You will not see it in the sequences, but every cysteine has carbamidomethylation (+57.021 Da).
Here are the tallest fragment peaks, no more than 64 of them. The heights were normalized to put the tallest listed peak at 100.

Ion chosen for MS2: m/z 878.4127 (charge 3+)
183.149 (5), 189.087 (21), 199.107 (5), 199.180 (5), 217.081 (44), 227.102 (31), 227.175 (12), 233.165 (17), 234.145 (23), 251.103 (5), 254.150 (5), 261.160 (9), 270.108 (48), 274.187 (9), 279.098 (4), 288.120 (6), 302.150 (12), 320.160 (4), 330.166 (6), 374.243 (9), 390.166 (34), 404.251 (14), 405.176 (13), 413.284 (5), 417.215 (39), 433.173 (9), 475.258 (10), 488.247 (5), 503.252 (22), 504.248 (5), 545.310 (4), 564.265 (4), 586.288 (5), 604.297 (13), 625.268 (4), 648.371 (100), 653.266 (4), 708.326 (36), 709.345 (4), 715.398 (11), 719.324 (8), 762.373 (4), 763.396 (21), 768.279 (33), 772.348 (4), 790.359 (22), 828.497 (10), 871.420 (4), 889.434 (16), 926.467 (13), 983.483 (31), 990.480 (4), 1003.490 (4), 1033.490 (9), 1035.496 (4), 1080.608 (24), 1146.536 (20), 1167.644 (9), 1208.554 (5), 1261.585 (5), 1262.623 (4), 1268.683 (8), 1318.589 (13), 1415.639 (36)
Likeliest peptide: SEIPEYLTGEVPGDYGYDPFGLSK [confident]
Formula: C121H173N25O41; Calculated mass: 2632.2221 Da; Share of listed intensity explained: 63%; Backbone bonds with an ion: 14 of 23; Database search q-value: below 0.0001; Observed mass: 2632.216 Da
Peak assignments:
183.149 5 unknown
189.087 21 a2
199.107 5 PE-CO internal
199.180 5 unknown
217.081 44 b2
227.102 31 PE internal
227.175 12 unknown
233.165 17 unknown
234.145 23 y2
251.103 5 DY-CO internal
254.150 5 VPG internal
261.160 9 unknown
270.108 48 PGD internal
274.187 9 unknown
279.098 4 DY internal
288.120 6 TGE internal
302.150 12 PFG internal
320.160 4 unknown
330.166 6 b3
374.243 9 unknown
390.166 34 PEY internal
404.251 14 y4
405.176 13 unknown
413.284 5 unknown
417.215 39 unknown
433.173 9 PGDY internal
475.258 10 unknown
488.247 5 unknown
503.252 22 IPEY internal
504.248 5 unknown
545.310 4 unknown
564.265 4 unknown
586.288 5 unknown
604.297 13 PEYLT internal
625.268 4 unknown
648.371 100 y6
653.266 4 unknown
708.326 36 y13^2+
709.345 4 unknown
715.398 11 unknown
719.324 8 b6
762.373 4 unknown
763.396 21 y7
768.279 33 unknown
772.348 4 unknown
790.359 22 unknown
828.497 10 unknown
871.420 4 unknown
889.434 16 unknown
926.467 13 y8
983.483 31 y9
990.480 4 b9
1003.490 4 unknown
1033.490 9 unknown
1035.496 4 unknown
1080.608 24 unknown
1146.536 20 y10
1167.644 9 unknown
1208.554 5 unknown
1261.585 5 y11
1262.623 4 unknown
1268.683 8 unknown
1318.589 13 y12
1415.639 36 y13

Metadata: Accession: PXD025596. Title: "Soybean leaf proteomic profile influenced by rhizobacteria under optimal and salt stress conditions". The origin of the sample is Glycine max. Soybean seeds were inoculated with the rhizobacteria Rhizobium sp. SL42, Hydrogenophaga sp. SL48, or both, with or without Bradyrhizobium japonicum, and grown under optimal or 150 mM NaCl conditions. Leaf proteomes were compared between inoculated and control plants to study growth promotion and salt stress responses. Leaf protein extracted with a plant total protein kit after methanol/acetone washes, tryptic digestion, shotgun LC-MS/MS on Orbitrap, Mascot search against soybean RefSeq. The sample: material: leaf; setting: growth chamber, vermiculite; time: 28 days after planting. The protease used was trypsin. What were the spectra measured on? Q Exactive HF.